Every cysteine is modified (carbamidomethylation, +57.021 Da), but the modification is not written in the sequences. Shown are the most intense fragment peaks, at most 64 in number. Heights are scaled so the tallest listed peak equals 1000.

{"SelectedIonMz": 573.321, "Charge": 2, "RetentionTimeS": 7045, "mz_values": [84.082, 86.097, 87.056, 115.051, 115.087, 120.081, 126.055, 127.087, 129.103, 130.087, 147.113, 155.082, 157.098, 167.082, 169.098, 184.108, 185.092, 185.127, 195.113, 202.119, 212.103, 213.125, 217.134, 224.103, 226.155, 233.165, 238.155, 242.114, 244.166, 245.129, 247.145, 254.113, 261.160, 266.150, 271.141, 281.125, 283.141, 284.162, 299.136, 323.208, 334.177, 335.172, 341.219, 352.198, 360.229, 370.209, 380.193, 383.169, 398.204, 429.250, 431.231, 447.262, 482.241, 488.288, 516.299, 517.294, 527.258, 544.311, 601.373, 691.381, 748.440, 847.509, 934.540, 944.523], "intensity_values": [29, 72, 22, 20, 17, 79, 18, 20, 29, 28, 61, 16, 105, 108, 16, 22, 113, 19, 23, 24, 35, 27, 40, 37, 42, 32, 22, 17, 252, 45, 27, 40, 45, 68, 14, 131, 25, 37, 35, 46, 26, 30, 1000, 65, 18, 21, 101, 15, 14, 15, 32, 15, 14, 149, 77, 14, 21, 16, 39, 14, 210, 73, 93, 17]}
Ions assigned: y1 = 147.113, y2 = 244.166, y3 = 341.219, y4 = 488.288, y5 = 601.373, y6 = 748.440, y7 = 847.509, y8 = 934.540, y9 2+ = 516.299, b2 = 115.051, b3 = 212.103, b4 = 299.136, b5 = 398.204, y1-H2O = 129.103, y1-NH3 = 130.087, y2-H2O = 226.155, y3-H2O = 323.208, b4-H2O = 281.125, b5-H2O = 380.193, b6-H2O = 527.258, a2 = 87.056, a3 = 184.108, a4 = 271.141, a5 = 370.209, internal GP-CO = 127.087, internal GP = 155.082, internal PS-CO = 157.098, internal PS-H2O = 167.082, internal PS = 185.092, internal PP = 195.113, internal FP-CO = 217.134, internal GPS-H2O = 224.103, internal FI-CO = 233.165, internal GPS = 242.114, internal FP = 245.129, internal VF = 247.145, internal FI = 261.160, internal PSV-H2O = 266.150, internal PSV = 284.162, internal SVF = 334.177, internal VFI = 360.229, internal PSVF = 431.231, internal SVFI = 447.262, internal PSVFI = 544.311, internal PSVFIF = 691.381, imm(K-NH3) = 84.082, imm(L/I) = 86.097, imm(F) = 120.081
Proposed sequence: GGPSVFIFPPK [50%]; GGPSVFLFPPK [50%]
Mass alone cannot separate the I and L versions.

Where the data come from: Protease for the digest: trypsin. Recorded with HCD fragmentation (instrument: Q Exactive HF).